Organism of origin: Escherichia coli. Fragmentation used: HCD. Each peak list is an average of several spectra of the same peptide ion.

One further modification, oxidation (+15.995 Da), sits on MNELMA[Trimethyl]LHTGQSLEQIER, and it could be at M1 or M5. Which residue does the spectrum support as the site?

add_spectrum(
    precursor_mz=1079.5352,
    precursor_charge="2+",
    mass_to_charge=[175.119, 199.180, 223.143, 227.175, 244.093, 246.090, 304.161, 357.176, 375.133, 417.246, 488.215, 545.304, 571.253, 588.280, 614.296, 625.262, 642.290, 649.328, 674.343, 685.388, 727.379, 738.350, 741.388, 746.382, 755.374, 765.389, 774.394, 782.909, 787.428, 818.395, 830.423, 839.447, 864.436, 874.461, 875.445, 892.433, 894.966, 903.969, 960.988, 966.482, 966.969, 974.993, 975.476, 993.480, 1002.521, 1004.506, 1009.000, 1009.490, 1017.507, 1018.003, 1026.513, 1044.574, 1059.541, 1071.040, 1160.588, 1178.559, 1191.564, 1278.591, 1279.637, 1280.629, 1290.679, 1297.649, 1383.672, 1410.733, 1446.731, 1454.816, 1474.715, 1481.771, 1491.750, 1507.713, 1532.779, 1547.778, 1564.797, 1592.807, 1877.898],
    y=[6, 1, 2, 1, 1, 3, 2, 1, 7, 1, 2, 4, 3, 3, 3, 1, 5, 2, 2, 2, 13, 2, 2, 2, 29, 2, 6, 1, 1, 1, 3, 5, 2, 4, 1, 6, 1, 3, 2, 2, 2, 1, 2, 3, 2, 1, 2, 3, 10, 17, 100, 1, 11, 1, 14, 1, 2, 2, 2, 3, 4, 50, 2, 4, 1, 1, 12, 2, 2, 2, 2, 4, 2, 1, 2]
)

It is M5, and not M1, that fits b2 at 246.090, b3 at 375.133 and b4 at 488.215. MNELM[Oxidation]A[Trimethyl]LHTGQSLEQIER, with M5 as the site.

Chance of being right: 0.99
Identified fragments:
ion	m/z
y1	175.119
y2	304.161
y3	417.246
y4	545.304
y5	674.343
y6	787.428
y7	874.461
y8	1002.521
y9	1059.541
y10	1160.588
y11	1297.649
y11²⁺	649.328
y12	1410.733
b2	246.090
b3	375.133
b4	488.215
y11-H2O	1279.637
y11-NH3	1280.629
b5-CH4SO	571.253
int. NEL	357.176